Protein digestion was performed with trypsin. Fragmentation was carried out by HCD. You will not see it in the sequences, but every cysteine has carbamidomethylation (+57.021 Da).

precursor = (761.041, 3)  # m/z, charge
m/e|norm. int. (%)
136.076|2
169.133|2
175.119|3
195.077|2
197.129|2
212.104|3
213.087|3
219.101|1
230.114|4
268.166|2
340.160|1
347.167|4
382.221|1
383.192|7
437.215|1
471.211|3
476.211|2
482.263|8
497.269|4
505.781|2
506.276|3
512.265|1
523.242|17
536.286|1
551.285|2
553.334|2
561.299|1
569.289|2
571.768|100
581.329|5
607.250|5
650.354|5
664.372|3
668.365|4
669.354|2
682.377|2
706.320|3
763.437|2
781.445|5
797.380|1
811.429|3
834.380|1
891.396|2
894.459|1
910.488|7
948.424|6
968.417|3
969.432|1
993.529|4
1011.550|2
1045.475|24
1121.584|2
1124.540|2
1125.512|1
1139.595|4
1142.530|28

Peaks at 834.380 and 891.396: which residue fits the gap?
The distance between the peaks is 57.016, which fits the residue mass of glycine (G), 57.021.

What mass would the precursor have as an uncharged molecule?
Using (m/z − 1.00728) × 3, the mass is 2280.101 Da.

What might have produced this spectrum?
{"VPVADVSLETQPPGGQVMEGDR": "98%"}

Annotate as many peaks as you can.
y1+ = 175.119, y3+ = 347.167, y4+ = 476.211, y5+ = 607.250, y6+ = 706.320, y7+ = 834.380, y8+ = 891.396, y9+ = 948.424, y10+ = 1045.475, y10++ = 523.242, y11+ = 1142.530, y11++ = 571.768, b2+ = 197.129, b5+ = 482.263, b6+ = 581.329, b7+ = 668.365, b8+ = 781.445, b9+ = 910.488, b11+ = 1139.595, y11-NH3+ = 1125.512, b7-H2O+ = 650.354, b8-H2O+ = 763.437, b10-H2O+ = 993.529, b11-H2O+ = 1121.584, a2+ = 169.133, a6+ = 553.334, internal-PGG = 212.104, internal-TQ = 230.114, internal-PVA = 268.166, internal-PGGQ = 340.160, internal-PVAD = 383.192, internal-PPGGQ = 437.215, internal-PPGGQV = 536.286

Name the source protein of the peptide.
Fc receptor-like protein 1 (FCRL1, Q96LA6), residues 108 to 129.